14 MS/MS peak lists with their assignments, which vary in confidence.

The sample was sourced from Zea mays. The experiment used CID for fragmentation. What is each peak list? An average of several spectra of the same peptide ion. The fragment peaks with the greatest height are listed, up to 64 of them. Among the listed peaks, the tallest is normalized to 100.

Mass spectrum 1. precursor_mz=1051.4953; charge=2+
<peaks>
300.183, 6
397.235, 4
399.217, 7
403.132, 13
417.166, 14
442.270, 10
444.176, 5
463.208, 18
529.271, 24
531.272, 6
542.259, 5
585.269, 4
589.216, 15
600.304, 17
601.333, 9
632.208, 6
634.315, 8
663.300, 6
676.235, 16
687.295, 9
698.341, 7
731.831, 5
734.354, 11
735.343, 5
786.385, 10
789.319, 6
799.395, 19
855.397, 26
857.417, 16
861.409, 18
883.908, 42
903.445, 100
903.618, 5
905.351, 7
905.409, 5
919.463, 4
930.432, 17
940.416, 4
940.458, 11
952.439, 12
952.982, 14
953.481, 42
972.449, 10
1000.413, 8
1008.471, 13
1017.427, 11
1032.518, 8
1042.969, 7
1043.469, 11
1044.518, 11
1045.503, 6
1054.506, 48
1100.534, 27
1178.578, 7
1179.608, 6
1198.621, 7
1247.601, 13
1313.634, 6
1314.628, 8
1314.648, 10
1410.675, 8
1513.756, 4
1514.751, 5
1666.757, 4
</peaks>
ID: NC(+57.02)QWSLDLLDAWAPMGPK, probability 99%
Mods: carbamidomethylation on C2
Identified fragments:
<peaks>
300.183, 6 (?)
397.235, 4 (?)
399.217, 7 (?)
403.132, 13 (b3)
417.166, 14 (?)
442.270, 10 (?)
444.176, 5 (int(DAWA))
463.208, 18 (?)
529.271, 24 (y5)
531.272, 6 (?)
542.259, 5 (?)
585.269, 4 (?)
589.216, 15 (b4)
600.304, 17 (y6)
601.333, 9 (?)
632.208, 6 (?)
634.315, 8 (?)
663.300, 6 (?)
676.235, 16 (b5)
687.295, 9 (?)
698.341, 7 (?)
731.831, 5 (?)
734.354, 11 (?)
735.343, 5 (?)
786.385, 10 (y7)
789.319, 6 (b6)
799.395, 19 (?)
855.397, 26 (?)
857.417, 16 (y8)
861.409, 18 (?)
883.908, 42 (?)
903.445, 100 (?)
903.618, 5 (?)
905.351, 7 (?)
905.409, 5 (?)
919.463, 4 (?)
930.432, 17 (?)
940.416, 4 (?)
940.458, 11 (?)
952.439, 12 (?)
952.982, 14 (?)
953.481, 42 (?)
972.449, 10 (y9)
1000.413, 8 (b8-NH3)
1008.471, 13 (?)
1017.427, 11 (b8)
1032.518, 8 (?)
1042.969, 7 (prec-NH3++)
1043.469, 11 (prec-NH3++ iso1)
1044.518, 11 (?)
1045.503, 6 (?)
1054.506, 48 (?)
1100.534, 27 (?)
1178.578, 7 (?)
1179.608, 6 (?)
1198.621, 7 (y11)
1247.601, 13 (?)
1313.634, 6 (y12)
1314.628, 8 (y12 iso1)
1314.648, 10 (?)
1410.675, 8 (?)
1513.756, 4 (y14)
1514.751, 5 (y14 iso1)
1666.757, 4 (?)
</peaks>

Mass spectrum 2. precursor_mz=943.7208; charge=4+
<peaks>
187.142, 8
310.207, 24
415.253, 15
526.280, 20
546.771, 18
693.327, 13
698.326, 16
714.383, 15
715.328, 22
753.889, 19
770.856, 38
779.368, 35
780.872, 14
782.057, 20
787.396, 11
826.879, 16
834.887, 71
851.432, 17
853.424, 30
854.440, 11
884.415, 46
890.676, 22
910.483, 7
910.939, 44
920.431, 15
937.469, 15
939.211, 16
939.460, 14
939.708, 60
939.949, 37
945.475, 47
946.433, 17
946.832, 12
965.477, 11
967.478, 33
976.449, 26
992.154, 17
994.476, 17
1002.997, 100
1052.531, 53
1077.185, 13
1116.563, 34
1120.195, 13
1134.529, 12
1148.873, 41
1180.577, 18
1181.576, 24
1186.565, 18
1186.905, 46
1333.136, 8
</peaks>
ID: LTISEQQHTASSEQQVALDAELQLWNHTFGYVK, probability 90%
Mods: none
Identified fragments:
<peaks>
187.142, 8 (a2)
310.207, 24 (b3-H2O)
415.253, 15 (b4)
526.280, 20 (b5-H2O)
546.771, 18 (b10-NH3++)
693.327, 13 (?)
698.326, 16 (b13-NH3++)
714.383, 15 (y6)
715.328, 22 (?)
753.889, 19 (?)
770.856, 38 (b14++)
779.368, 35 (?)
780.872, 14 (?)
782.057, 20 (?)
787.396, 11 (y20+++)
826.879, 16 (?)
834.887, 71 (b15++)
851.432, 17 (y7)
853.424, 30 (y14++)
854.440, 11 (?)
884.415, 46 (b16++)
890.676, 22 (?)
910.483, 7 (?)
910.939, 44 (y15++)
920.431, 15 (b8-NH3)
937.469, 15 (b8)
939.211, 16 (prec-H2O++++)
939.460, 14 (prec-NH3++++)
939.708, 60 (prec-NH3++++ iso1)
939.949, 37 (prec-NH3++++ iso2)
945.475, 47 (?)
946.433, 17 (?)
946.832, 12 (?)
965.477, 11 (y8)
967.478, 33 (y16++)
976.449, 26 (?)
992.154, 17 (?)
994.476, 17 (y17-NH3++)
1002.997, 100 (y17++)
1052.531, 53 (y18++)
1077.185, 13 (?)
1116.563, 34 (y19++)
1120.195, 13 (?)
1134.529, 12 (y9-NH3)
1148.873, 41 (y30+++)
1180.577, 18 (y20++)
1181.576, 24 (b22-H2O++)
1186.565, 18 (y31+++)
1186.905, 46 (y31+++ iso1)
1333.136, 8 (?)
</peaks>

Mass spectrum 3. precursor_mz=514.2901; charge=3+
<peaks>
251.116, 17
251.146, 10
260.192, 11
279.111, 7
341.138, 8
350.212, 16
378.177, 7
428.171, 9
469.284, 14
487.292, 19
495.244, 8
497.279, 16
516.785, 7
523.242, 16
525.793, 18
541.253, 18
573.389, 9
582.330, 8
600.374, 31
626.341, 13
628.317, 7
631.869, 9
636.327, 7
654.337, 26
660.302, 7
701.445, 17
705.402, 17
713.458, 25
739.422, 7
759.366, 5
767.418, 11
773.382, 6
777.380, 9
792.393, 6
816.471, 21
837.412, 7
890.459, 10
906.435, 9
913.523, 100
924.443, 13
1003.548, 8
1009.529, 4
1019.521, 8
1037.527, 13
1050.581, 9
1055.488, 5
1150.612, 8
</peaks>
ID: MFVLHPDGASLLLK, probability 99%
Mods: none
Identified fragments:
<peaks>
251.116, 17 (a2)
251.146, 10 (int(LH))
260.192, 11 (y2)
279.111, 7 (b2)
341.138, 8 (int(PDGA))
350.212, 16 (int(VLH))
378.177, 7 (b3)
428.171, 9 (int(PDGAS))
469.284, 14 (?)
487.292, 19 (?)
495.244, 8 (?)
497.279, 16 (int(FVLH))
516.785, 7 (y10-H2O++)
523.242, 16 (?)
525.793, 18 (y10++)
541.253, 18 (int(PDGASL))
573.389, 9 (y5)
582.330, 8 (y11++)
600.374, 31 (?)
626.341, 13 (?)
628.317, 7 (b5)
631.869, 9 (y12++)
636.327, 7 (?)
654.337, 26 (?)
660.302, 7 (?)
701.445, 17 (y7)
705.402, 17 (y13++)
713.458, 25 (?)
739.422, 7 (?)
759.366, 5 (?)
767.418, 11 (?)
773.382, 6 (?)
777.380, 9 (?)
792.393, 6 (?)
816.471, 21 (y8)
837.412, 7 (?)
890.459, 10 (?)
906.435, 9 (?)
913.523, 100 (y9)
924.443, 13 (?)
1003.548, 8 (?)
1009.529, 4 (?)
1019.521, 8 (?)
1037.527, 13 (?)
1050.581, 9 (y10)
1055.488, 5 (b10)
1150.612, 8 (?)
</peaks>

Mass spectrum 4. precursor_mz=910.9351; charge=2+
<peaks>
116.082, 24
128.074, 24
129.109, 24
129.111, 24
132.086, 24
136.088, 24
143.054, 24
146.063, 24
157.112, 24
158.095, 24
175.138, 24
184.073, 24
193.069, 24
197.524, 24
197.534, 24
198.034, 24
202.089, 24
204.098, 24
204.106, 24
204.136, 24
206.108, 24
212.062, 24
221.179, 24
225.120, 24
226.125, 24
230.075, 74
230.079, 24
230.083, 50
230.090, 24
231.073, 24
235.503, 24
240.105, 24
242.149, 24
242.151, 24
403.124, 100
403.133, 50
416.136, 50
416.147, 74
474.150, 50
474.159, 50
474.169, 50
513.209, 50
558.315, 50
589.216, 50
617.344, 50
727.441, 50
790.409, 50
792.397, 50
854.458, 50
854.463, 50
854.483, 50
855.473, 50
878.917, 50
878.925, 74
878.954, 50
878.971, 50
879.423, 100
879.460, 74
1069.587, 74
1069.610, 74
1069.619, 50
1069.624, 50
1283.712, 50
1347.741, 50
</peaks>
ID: (+42.01)-MNDADVSKQIQQM(+15.99)VR, probability 60%
Identified fragments:
<peaks>
116.082, 24 (?)
128.074, 24 (?)
129.109, 24 (?)
129.111, 24 (immonium R)
132.086, 24 (?)
136.088, 24 (?)
143.054, 24 (?)
146.063, 24 (a1)
157.112, 24 (y1-H2O)
158.095, 24 (y1-NH3)
175.138, 24 (?)
184.073, 24 (?)
193.069, 24 (?)
197.524, 24 (?)
197.534, 24 (?)
198.034, 24 (?)
202.089, 24 (?)
204.098, 24 (?)
204.106, 24 (?)
204.136, 24 (?)
206.108, 24 (?)
212.062, 24 (?)
221.179, 24 (?)
225.120, 24 (?)
226.125, 24 (?)
230.075, 74 (?)
230.079, 24 (?)
230.083, 50 (?)
230.090, 24 (?)
231.073, 24 (?)
235.503, 24 (?)
240.105, 24 (?)
242.149, 24 (?)
242.151, 24 (?)
403.124, 100 (b3)
403.133, 50 (?)
416.136, 50 (?)
416.147, 74 (?)
474.150, 50 (?)
474.159, 50 (?)
474.169, 50 (b4)
513.209, 50 (?)
558.315, 50 (y9-H2O++)
589.216, 50 (?)
617.344, 50 (?)
727.441, 50 (?)
790.409, 50 (y6)
792.397, 50 (?)
854.458, 50 (?)
854.463, 50 (?)
854.483, 50 (y7-CH4SO)
855.473, 50 (y7-CH4SO iso1)
878.917, 50 (?)
878.925, 74 (prec-CH4SO++)
878.954, 50 (?)
878.971, 50 (?)
879.423, 100 (prec-CH4SO++ iso1)
879.460, 74 (?)
1069.587, 74 (?)
1069.610, 74 (y9-CH4SO)
1069.619, 50 (?)
1069.624, 50 (?)
1283.712, 50 (y11-CH4SO)
1347.741, 50 (y11)
</peaks>

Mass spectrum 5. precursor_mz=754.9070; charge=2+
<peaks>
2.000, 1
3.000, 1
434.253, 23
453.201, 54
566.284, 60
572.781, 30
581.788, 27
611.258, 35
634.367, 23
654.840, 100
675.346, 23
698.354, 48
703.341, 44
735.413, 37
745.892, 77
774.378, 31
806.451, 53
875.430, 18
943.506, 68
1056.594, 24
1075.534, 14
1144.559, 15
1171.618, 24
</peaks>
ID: LSHDLHATSLSISK, probability 99%
Mods: none
Identified fragments:
<peaks>
2.000, 1 (?)
3.000, 1 (?)
434.253, 23 (y4)
453.201, 54 (b4)
566.284, 60 (b5)
572.781, 30 (b11-H2O++)
581.788, 27 (b11++)
611.258, 35 (?)
634.367, 23 (y6)
654.840, 100 (y12++)
675.346, 23 (a6)
698.354, 48 (y13++)
703.341, 44 (b6)
735.413, 37 (y7)
745.892, 77 (prec-H2O++)
774.378, 31 (b7)
806.451, 53 (y8)
875.430, 18 (b8)
943.506, 68 (y9)
1056.594, 24 (y10)
1075.534, 14 (b10)
1144.559, 15 (b11-H2O)
1171.618, 24 (y11)
</peaks>

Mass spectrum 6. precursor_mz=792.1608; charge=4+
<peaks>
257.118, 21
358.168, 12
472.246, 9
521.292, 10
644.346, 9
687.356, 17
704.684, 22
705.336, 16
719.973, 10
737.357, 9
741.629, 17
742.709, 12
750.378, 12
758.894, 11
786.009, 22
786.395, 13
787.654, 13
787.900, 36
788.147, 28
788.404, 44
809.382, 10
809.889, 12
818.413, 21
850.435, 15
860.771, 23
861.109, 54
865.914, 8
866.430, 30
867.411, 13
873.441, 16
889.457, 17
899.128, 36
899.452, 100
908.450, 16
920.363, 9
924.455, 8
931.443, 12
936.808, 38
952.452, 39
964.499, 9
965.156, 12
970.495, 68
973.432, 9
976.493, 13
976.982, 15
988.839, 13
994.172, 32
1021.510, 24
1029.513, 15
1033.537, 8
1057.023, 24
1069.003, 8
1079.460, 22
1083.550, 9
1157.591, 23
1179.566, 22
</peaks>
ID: NAATLDGPIFTLHASQVHINLPTLSEYDK, probability 90%
Mods: none
Identified fragments:
<peaks>
257.118, 21 (b3)
358.168, 12 (b4)
472.246, 9 (?)
521.292, 10 (?)
644.346, 9 (?)
687.356, 17 (?)
704.684, 22 (?)
705.336, 16 (?)
719.973, 10 (?)
737.357, 9 (?)
741.629, 17 (?)
742.709, 12 (?)
750.378, 12 (?)
758.894, 11 (?)
786.009, 22 (?)
786.395, 13 (?)
787.654, 13 (prec-H2O++++)
787.900, 36 (prec-NH3++++)
788.147, 28 (prec-NH3++++ iso1)
788.404, 44 (prec-NH3++++ iso2)
809.382, 10 (?)
809.889, 12 (?)
818.413, 21 (?)
850.435, 15 (?)
860.771, 23 (y23+++)
861.109, 54 (y23+++ iso1)
865.914, 8 (?)
866.430, 30 (?)
867.411, 13 (?)
873.441, 16 (?)
889.457, 17 (?)
899.128, 36 (y24+++)
899.452, 100 (y16-NH3++)
908.450, 16 (?)
920.363, 9 (?)
924.455, 8 (?)
931.443, 12 (?)
936.808, 38 (y25+++)
952.452, 39 (y8)
964.499, 9 (?)
965.156, 12 (?)
970.495, 68 (y26+++)
973.432, 9 (?)
976.493, 13 (y17++)
976.982, 15 (y17++ iso1)
988.839, 13 (?)
994.172, 32 (y27+++)
1021.510, 24 (?)
1029.513, 15 (?)
1033.537, 8 (?)
1057.023, 24 (?)
1069.003, 8 (?)
1079.460, 22 (?)
1083.550, 9 (y19++)
1157.591, 23 (?)
1179.566, 22 (y10)
</peaks>

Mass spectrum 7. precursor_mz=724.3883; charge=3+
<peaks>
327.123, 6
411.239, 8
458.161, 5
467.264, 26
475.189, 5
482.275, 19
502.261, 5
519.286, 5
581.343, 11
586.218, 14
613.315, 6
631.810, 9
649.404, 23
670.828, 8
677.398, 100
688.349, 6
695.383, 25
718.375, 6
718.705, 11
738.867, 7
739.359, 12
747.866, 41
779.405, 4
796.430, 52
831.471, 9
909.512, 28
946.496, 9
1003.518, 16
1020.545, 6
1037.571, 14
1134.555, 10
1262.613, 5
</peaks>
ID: NRPVPIPGN(+0.98)GMQLTNVAHVR, probability 99%
Mods: deamidation on N9
Identified fragments:
<peaks>
327.123, 6 (int(PGN(+0.98)G))
411.239, 8 (y3)
458.161, 5 (int(PGN(+0.98)GM))
467.264, 26 (b4)
475.189, 5 (?)
482.275, 19 (y4)
502.261, 5 (b10++)
519.286, 5 (y9++)
581.343, 11 (y5)
586.218, 14 (int(PGN(+0.98)GMQ))
613.315, 6 (y11++)
631.810, 9 (b12++)
649.404, 23 (a6)
670.828, 8 (y12++)
677.398, 100 (b6)
688.349, 6 (b13++)
695.383, 25 (y6)
718.375, 6 (prec-H2O+++)
718.705, 11 (prec-NH3+++)
738.867, 7 (b14++)
739.359, 12 (y14-NH3++)
747.866, 41 (y14++)
779.405, 4 (y7-NH3)
796.430, 52 (y7)
831.471, 9 (b8)
909.512, 28 (y8)
946.496, 9 (b9)
1003.518, 16 (b10)
1020.545, 6 (y9-NH3)
1037.571, 14 (y9)
1134.555, 10 (b11)
1262.613, 5 (b12)
</peaks>

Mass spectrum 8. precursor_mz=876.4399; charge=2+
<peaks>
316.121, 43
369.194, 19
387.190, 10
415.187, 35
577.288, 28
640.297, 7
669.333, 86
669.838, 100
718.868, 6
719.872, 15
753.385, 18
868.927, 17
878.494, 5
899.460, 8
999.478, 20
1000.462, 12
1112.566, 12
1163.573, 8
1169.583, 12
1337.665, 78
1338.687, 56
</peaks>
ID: NSNVPAGLFFQHAGHR, probability 90%
Mods: none
Identified fragments:
<peaks>
316.121, 43 (b3)
369.194, 19 (y3)
387.190, 10 (a4)
415.187, 35 (b4)
577.288, 28 (y5)
640.297, 7 (b7)
669.333, 86 (y12++)
669.838, 100 (y12++ iso1)
718.868, 6 (y13++)
719.872, 15 (?)
753.385, 18 (b8)
868.927, 17 (?)
878.494, 5 (?)
899.460, 8 (?)
999.478, 20 (y8)
1000.462, 12 (?)
1112.566, 12 (y9)
1163.573, 8 (?)
1169.583, 12 (y10)
1337.665, 78 (y12)
1338.687, 56 (y12 iso1)
</peaks>

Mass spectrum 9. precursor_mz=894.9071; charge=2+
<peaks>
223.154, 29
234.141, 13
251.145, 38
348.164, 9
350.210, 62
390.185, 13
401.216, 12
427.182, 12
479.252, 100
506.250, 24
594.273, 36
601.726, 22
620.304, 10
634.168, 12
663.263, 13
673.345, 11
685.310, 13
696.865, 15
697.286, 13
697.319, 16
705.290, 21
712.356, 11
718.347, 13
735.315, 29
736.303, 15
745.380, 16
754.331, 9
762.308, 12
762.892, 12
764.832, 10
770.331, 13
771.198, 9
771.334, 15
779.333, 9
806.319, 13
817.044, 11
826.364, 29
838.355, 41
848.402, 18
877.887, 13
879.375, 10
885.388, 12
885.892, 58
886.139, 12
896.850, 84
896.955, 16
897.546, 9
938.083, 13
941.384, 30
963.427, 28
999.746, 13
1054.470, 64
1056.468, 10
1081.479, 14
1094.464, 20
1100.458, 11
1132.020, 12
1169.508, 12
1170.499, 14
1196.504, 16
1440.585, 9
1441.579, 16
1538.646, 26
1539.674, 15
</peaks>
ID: LHVEDTMDIDNSNASK, probability 99%
Mods: none
Identified fragments:
<peaks>
223.154, 29 (a2)
234.141, 13 (y2)
251.145, 38 (b2)
348.164, 9 (?)
350.210, 62 (b3)
390.185, 13 (?)
401.216, 12 (y4-H2O)
427.182, 12 (?)
479.252, 100 (b4)
506.250, 24 (y5)
594.273, 36 (b5)
601.726, 22 (?)
620.304, 10 (y6)
634.168, 12 (?)
663.263, 13 (?)
673.345, 11 (?)
685.310, 13 (?)
696.865, 15 (?)
697.286, 13 (?)
697.319, 16 (?)
705.290, 21 (?)
712.356, 11 (?)
718.347, 13 (?)
735.315, 29 (y7)
736.303, 15 (?)
745.380, 16 (?)
754.331, 9 (?)
762.308, 12 (?)
762.892, 12 (?)
764.832, 10 (?)
770.331, 13 (?)
771.198, 9 (?)
771.334, 15 (?)
779.333, 9 (?)
806.319, 13 (?)
817.044, 11 (?)
826.364, 29 (b7)
838.355, 41 (y15++)
848.402, 18 (y8)
877.887, 13 (?)
879.375, 10 (?)
885.388, 12 (?)
885.892, 58 (prec-H2O++)
886.139, 12 (?)
896.850, 84 (?)
896.955, 16 (?)
897.546, 9 (?)
938.083, 13 (?)
941.384, 30 (b8)
963.427, 28 (y9)
999.746, 13 (?)
1054.470, 64 (b9)
1056.468, 10 (?)
1081.479, 14 (?)
1094.464, 20 (y10)
1100.458, 11 (?)
1132.020, 12 (?)
1169.508, 12 (b10)
1170.499, 14 (b10 iso1)
1196.504, 16 (?)
1440.585, 9 (?)
1441.579, 16 (?)
1538.646, 26 (y14)
1539.674, 15 (y14 iso1)
</peaks>

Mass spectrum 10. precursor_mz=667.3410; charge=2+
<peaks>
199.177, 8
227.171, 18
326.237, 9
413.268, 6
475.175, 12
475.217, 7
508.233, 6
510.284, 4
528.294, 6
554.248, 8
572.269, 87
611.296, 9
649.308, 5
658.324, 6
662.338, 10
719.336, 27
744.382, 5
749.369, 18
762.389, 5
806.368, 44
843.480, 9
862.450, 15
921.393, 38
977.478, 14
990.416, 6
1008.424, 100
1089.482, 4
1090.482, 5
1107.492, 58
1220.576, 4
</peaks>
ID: LLVSDSFPGNER, probability 99%
Mods: none
Identified fragments:
<peaks>
199.177, 8 (a2)
227.171, 18 (b2)
326.237, 9 (b3)
413.268, 6 (b4)
475.175, 12 (?)
475.217, 7 (y4)
508.233, 6 (?)
510.284, 4 (b5-H2O)
528.294, 6 (b5)
554.248, 8 (y10++)
572.269, 87 (y5)
611.296, 9 (?)
649.308, 5 (?)
658.324, 6 (prec-H2O++)
662.338, 10 (?)
719.336, 27 (y6)
744.382, 5 (b7-H2O)
749.369, 18 (?)
762.389, 5 (b7)
806.368, 44 (y7)
843.480, 9 (?)
862.450, 15 (?)
921.393, 38 (y8)
977.478, 14 (?)
990.416, 6 (y9-H2O)
1008.424, 100 (y9)
1089.482, 4 (y10-H2O)
1090.482, 5 (y10-H2O iso1)
1107.492, 58 (y10)
1220.576, 4 (y11)
</peaks>

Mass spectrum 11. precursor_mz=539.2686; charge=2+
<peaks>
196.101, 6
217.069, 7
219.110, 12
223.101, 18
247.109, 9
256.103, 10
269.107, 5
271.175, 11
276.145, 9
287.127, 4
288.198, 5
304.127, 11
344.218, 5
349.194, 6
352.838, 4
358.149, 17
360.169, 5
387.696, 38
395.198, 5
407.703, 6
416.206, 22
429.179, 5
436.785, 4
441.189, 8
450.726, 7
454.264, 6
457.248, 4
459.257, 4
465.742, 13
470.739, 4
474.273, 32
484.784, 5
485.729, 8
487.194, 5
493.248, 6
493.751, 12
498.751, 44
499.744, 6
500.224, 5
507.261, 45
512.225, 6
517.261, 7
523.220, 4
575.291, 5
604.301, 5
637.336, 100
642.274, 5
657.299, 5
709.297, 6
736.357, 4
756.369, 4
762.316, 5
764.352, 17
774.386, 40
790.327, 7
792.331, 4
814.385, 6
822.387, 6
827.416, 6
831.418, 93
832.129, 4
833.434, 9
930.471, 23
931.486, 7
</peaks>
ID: M(+15.99)VGHYWLR, probability 99%
Mods: oxidation on M1
Identified fragments:
<peaks>
196.101, 6 (?)
217.069, 7 (?)
219.110, 12 (a2)
223.101, 18 (?)
247.109, 9 (b2)
256.103, 10 (?)
269.107, 5 (?)
271.175, 11 (y2-NH3)
276.145, 9 (?)
287.127, 4 (?)
288.198, 5 (y2)
304.127, 11 (b3)
344.218, 5 (?)
349.194, 6 (?)
352.838, 4 (?)
358.149, 17 (int(GHY))
360.169, 5 (?)
387.696, 38 (y5++)
395.198, 5 (?)
407.703, 6 (y6-NH3++)
416.206, 22 (y6++)
429.179, 5 (?)
436.785, 4 (?)
441.189, 8 (b4)
450.726, 7 (?)
454.264, 6 (?)
457.248, 4 (y3-NH3)
459.257, 4 (?)
465.742, 13 (y7++)
470.739, 4 (?)
474.273, 32 (y3)
484.784, 5 (?)
485.729, 8 (?)
487.194, 5 (int(HYW))
493.248, 6 (?)
493.751, 12 (?)
498.751, 44 (?)
499.744, 6 (?)
500.224, 5 (?)
507.261, 45 (prec-CH4SO++)
512.225, 6 (?)
517.261, 7 (?)
523.220, 4 (?)
575.291, 5 (?)
604.301, 5 (?)
637.336, 100 (y4)
642.274, 5 (?)
657.299, 5 (?)
709.297, 6 (?)
736.357, 4 (?)
756.369, 4 (?)
762.316, 5 (a6)
764.352, 17 (?)
774.386, 40 (y5)
790.327, 7 (b6)
792.331, 4 (?)
814.385, 6 (y6-NH3)
822.387, 6 (?)
827.416, 6 (?)
831.418, 93 (y6)
832.129, 4 (?)
833.434, 9 (?)
930.471, 23 (y7)
931.486, 7 (y7 iso1)
</peaks>

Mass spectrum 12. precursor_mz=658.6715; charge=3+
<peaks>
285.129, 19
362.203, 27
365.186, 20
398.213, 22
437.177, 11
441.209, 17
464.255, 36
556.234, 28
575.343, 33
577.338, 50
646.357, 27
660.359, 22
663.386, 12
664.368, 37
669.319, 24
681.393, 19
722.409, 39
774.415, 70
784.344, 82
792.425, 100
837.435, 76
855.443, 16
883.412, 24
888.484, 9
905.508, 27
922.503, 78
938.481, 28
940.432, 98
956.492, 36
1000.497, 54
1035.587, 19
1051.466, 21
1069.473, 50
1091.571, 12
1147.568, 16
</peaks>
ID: NLHVLSQIEGVDLDMYK, probability 99%
Mods: none
Identified fragments:
<peaks>
285.129, 19 (?)
362.203, 27 (?)
365.186, 20 (b3)
398.213, 22 (?)
437.177, 11 (?)
441.209, 17 (y3)
464.255, 36 (b4)
556.234, 28 (y4)
575.343, 33 (?)
577.338, 50 (b5)
646.357, 27 (b6-H2O)
660.359, 22 (?)
663.386, 12 (?)
664.368, 37 (b6)
669.319, 24 (y5)
681.393, 19 (?)
722.409, 39 (?)
774.415, 70 (b7-H2O)
784.344, 82 (y6)
792.425, 100 (b7)
837.435, 76 (?)
855.443, 16 (?)
883.412, 24 (y7)
888.484, 9 (b8-NH3)
905.508, 27 (b8)
922.503, 78 (?)
938.481, 28 (?)
940.432, 98 (y8)
956.492, 36 (?)
1000.497, 54 (?)
1035.587, 19 (?)
1051.466, 21 (y9-H2O)
1069.473, 50 (y9)
1091.571, 12 (b10)
1147.568, 16 (?)
</peaks>

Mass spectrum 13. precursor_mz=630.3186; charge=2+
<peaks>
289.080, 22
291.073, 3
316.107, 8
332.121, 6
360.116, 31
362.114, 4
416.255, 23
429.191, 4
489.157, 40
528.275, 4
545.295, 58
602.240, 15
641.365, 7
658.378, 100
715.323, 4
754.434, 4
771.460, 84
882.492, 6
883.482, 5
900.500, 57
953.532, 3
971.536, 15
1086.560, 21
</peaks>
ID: (+42.01)-MDAELLELQR, probability 99%
Mods: acetylation on the N-terminus
Identified fragments:
<peaks>
289.080, 22 (b2)
291.073, 3 (?)
316.107, 8 (int(DAE))
332.121, 6 (a3)
360.116, 31 (b3)
362.114, 4 (?)
416.255, 23 (y3)
429.191, 4 (int(DAEL))
489.157, 40 (b4)
528.275, 4 (?)
545.295, 58 (y4)
602.240, 15 (b5)
641.365, 7 (?)
658.378, 100 (y5)
715.323, 4 (b6)
754.434, 4 (y6-NH3)
771.460, 84 (y6)
882.492, 6 (y7-H2O)
883.482, 5 (y7-NH3)
900.500, 57 (y7)
953.532, 3 (y8-H2O)
971.536, 15 (y8)
1086.560, 21 (y9)
</peaks>

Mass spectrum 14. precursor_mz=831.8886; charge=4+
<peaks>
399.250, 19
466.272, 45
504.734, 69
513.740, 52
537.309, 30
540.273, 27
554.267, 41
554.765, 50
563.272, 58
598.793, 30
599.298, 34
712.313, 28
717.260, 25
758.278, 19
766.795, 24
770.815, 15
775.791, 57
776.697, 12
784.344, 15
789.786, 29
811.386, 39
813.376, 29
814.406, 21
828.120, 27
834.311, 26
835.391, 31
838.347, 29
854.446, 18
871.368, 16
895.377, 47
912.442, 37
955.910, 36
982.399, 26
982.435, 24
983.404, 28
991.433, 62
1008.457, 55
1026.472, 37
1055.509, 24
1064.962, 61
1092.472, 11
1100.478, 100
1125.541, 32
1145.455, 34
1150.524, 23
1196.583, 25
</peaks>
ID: LSAHTSDVNTVAFADETGHLIYSGSDDTLC(+57.02)K, probability 90%
Mods: carbamidomethylation on C30
Identified fragments:
<peaks>
399.250, 19 (?)
466.272, 45 (?)
504.734, 69 (b10-H2O++)
513.740, 52 (b10++)
537.309, 30 (?)
540.273, 27 (?)
554.267, 41 (b11-H2O++)
554.765, 50 (b11-NH3++)
563.272, 58 (b11++)
598.793, 30 (b12++)
599.298, 34 (b12++ iso1)
712.313, 28 (b7)
717.260, 25 (?)
758.278, 19 (?)
766.795, 24 (?)
770.815, 15 (?)
775.791, 57 (?)
776.697, 12 (?)
784.344, 15 (?)
789.786, 29 (?)
811.386, 39 (b8)
813.376, 29 (?)
814.406, 21 (?)
828.120, 27 (?)
834.311, 26 (?)
835.391, 31 (?)
838.347, 29 (y7)
854.446, 18 (?)
871.368, 16 (?)
895.377, 47 (y8)
912.442, 37 (?)
955.910, 36 (y17++)
982.399, 26 (y9)
982.435, 24 (y18-H2O++)
983.404, 28 (y9 iso1)
991.433, 62 (y18++)
1008.457, 55 (b10-H2O)
1026.472, 37 (b10)
1055.509, 24 (?)
1064.962, 61 (y19++)
1092.472, 11 (?)
1100.478, 100 (y20++)
1125.541, 32 (b11)
1145.455, 34 (y10)
1150.524, 23 (?)
1196.583, 25 (b12)
</peaks>